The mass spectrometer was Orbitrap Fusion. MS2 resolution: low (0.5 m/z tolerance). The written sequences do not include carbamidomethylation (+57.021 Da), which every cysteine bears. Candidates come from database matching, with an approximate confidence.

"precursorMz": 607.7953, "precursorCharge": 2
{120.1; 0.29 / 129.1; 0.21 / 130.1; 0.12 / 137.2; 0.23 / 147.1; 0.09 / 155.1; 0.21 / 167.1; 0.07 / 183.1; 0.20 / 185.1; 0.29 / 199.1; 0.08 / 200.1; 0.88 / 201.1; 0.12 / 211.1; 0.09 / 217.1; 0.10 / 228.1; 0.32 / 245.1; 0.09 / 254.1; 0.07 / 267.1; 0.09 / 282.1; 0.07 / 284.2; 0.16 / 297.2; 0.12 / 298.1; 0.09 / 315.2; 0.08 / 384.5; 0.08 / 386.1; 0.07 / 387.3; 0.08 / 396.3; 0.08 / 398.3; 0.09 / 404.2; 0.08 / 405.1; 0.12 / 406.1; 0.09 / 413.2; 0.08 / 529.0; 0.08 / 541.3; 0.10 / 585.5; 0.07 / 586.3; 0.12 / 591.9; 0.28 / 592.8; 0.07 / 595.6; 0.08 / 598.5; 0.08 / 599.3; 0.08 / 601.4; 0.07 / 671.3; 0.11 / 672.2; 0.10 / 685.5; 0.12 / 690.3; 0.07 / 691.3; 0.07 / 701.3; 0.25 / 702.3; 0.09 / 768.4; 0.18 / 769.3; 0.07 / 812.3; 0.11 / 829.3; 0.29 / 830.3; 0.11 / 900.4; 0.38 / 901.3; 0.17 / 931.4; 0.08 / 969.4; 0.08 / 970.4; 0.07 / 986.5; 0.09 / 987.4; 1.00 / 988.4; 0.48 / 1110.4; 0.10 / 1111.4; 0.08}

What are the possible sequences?
NLSAQCQEVR[Label:13C(6)15N(4)] (0.99)

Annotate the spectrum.
y8 987.4, a2 200.1, y8 isotope 988.4, y7 900.4, b2 228.1, y6 829.3, y1 185.1, y5 701.3, y7 isotope 901.3, y2 284.2, b3-H2O 297.2, y6 isotope 830.3, y6-NH3 812.3, y4 541.3, b2-NH3 211.1, y5 isotope 702.3, y2-NH3 267.1, b8 931.4, b3 315.2, y8-H2O 969.4, y3 413.2, y1-H2O 167.1, b4 386.1

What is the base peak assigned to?
m/z 987.4, ion y8, the last 8 residues (SAQCQEVR), charge 1+.

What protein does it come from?
Rho guanine nucleotide exchange factor 7 (ARHGEF7, Q14155), residues 443 to 452.

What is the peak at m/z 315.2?
For m/z 315.2, the assignment is b3: the first 3 residues (NLS), charge 1+.

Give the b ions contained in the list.
b2, b3, b4 and b8.